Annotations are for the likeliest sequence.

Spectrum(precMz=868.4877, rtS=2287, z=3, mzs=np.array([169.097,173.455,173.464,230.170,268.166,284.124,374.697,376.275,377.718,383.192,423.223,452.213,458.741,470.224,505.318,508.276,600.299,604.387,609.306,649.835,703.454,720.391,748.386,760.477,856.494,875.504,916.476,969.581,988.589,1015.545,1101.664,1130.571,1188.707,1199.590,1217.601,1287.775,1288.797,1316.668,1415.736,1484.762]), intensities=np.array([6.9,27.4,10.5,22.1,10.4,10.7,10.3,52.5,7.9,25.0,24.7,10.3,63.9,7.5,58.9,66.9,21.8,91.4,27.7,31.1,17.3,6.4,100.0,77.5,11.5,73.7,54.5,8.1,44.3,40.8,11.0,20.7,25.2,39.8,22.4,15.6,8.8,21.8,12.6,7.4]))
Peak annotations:
y1	376.275
y2	505.318
y3	604.387
y4	703.454
y5	760.477
y6	875.504
y7	988.589
y8	1101.664
y9	1188.707
y10	1287.775
b5	748.386
b7	916.476
b8	1015.545
b9	1130.571
b10	1217.601
b11	1316.668
b12	1415.736
b10-H2O	1199.590
b13-H2O	1484.762
a5	720.391
internal PA	169.097
internal PAV	268.166
internal PAVD	383.192
internal PAVDS	470.224
intact tag	230.170
Leading candidate: [TMT6plex]-TLSGC[Carbamidomethyl]PAVDSVVSLLDGVVEK[TMT6plex] [0.99]
Chemical formula: C108[13C]8H197N25[15N]2O37S
Mass error: +4.6 ppm
Explained intensity: 72%
Bonds covered: 15 of 20
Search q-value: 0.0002
From protein: E3 ubiquitin-protein transferase MAEA (MAEA, Q7L5Y9)
Protein's organism: Homo sapiens
Observed mass: 2602.441 Da

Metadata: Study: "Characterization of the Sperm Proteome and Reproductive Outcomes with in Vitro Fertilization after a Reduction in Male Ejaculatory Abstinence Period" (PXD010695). The specimen is from Homo sapiens. Conditions of this sample: material: sperm from semen; clinical group: normal. The protease used was trypsin. Precursors were fragmented using HCD; instrument: Orbitrap Fusion.